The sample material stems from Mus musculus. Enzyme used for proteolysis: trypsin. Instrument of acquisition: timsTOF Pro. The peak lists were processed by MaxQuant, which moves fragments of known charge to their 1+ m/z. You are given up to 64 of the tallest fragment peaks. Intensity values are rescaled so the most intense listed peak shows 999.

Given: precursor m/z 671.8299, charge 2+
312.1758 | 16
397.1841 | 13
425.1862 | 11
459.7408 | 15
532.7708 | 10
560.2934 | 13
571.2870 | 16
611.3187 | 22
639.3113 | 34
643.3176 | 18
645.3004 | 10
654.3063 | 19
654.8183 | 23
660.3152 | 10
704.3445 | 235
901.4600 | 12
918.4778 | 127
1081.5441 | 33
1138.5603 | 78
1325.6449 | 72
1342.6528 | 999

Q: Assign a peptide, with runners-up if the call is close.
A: GFGYK[+86.0368]GSTFHR
ID confidence: 90%

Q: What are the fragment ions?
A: 312.1758 y2, 560.2934 y4, 704.3445 y6, 918.4778 y7, 459.7408 y7++, 1081.5441 y8, 1138.5603 y9, 643.3176 y10++, 425.1862 b4, 639.3113 b5, 901.4600 y7-NH3, 397.1841 a4, 611.3187 a5, 1342.6528 precursor

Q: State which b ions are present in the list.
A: b4 and b5.

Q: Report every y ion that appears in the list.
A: y2, y4, y6, y7, y8, y9 and y10.